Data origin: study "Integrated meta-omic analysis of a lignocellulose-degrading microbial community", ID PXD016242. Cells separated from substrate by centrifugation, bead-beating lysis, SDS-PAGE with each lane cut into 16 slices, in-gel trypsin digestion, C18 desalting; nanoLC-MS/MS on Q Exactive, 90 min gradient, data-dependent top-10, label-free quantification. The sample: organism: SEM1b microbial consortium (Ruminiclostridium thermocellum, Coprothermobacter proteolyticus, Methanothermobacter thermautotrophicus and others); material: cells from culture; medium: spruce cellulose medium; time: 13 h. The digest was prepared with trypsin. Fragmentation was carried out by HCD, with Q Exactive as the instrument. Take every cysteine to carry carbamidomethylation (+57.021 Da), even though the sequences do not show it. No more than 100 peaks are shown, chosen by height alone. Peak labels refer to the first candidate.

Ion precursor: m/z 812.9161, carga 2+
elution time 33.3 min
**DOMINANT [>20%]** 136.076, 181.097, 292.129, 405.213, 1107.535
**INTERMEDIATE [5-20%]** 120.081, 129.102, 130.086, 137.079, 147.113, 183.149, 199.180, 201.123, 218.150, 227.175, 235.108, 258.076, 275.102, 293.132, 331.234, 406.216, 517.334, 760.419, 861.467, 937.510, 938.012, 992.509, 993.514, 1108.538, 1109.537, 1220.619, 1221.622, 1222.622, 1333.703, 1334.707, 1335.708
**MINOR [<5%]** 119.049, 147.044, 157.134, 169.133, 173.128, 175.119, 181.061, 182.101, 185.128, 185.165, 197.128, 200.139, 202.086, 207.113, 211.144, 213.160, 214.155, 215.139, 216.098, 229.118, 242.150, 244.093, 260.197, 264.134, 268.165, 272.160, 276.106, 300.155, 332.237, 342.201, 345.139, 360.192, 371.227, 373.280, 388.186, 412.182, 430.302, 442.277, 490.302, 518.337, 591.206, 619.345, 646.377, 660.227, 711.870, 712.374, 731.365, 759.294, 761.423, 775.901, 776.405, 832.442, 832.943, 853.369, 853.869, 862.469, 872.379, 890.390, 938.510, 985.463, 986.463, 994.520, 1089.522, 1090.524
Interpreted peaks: [(147.113, "y1 +K"), (218.150, "y2 +A"), (331.234, "y3 +L"), (430.302, "y4 +V"), (517.334, "y5 +S"), (646.377, "y6 +E"), (760.419, "y7 +N"), (861.467, "y8 +T"), (992.509, "y9 +M"), (1107.535, "y10 +D"), (1220.619, "y11 +I"), (1333.703, "y12 +L"), (292.129, "b2 +YQ"), (405.213, "b3 +L"), (129.102, "y1-H2O"), (130.086, "y1-NH3"), (200.139, "y2-H2O"), (201.123, "y2-NH3"), (1089.522, "y10-H2O"), (275.102, "b2-NH3"), (388.186, "b3-NH3"), (264.134, "a2"), (157.134, "LA-CO internal"), (185.128, "LA internal"), (185.165, "VL-CO internal"), (199.180, "LI-CO internal"), (213.160, "VL internal"), (214.155, "QL-CO internal"), (216.098, "TN internal"), (227.175, "LI internal"), (229.118, "ID internal"), (242.150, "QL internal"), (244.093, "NE internal"), (342.201, "LID internal"), (345.139, "TNE internal"), (371.227, "SVLA internal"), (136.076, "immonium Y"), (137.079, "immonium Y isotope"), (276.106, "b2-NH3 isotope"), (293.132, "b2 isotope"), (332.237, "y3 isotope"), (406.216, "b3 isotope"), (518.337, "y5 isotope"), (761.423, "y7 isotope"), (862.469, "y8 isotope"), (993.514, "y9 isotope"), (994.520, "y9 2nd isotope"), (1090.524, "y10-H2O isotope"), (1108.538, "y10 isotope"), (1109.537, "y10 2nd isotope"), (1221.622, "y11 isotope"), (1222.622, "y11 2nd isotope"), (1334.707, "y12 isotope"), (1335.708, "y12 2nd isotope")]
What it could be:
1. YQLIDMTNESVLAK - firm
Calculated mass: 1623.8178 Da
Matched intensity: 74%
Bonds covered: 12 of 13
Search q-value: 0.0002
From protein: Acetate kinase (ackA, O52594)
Residues the ladder does not order: Y1-Q2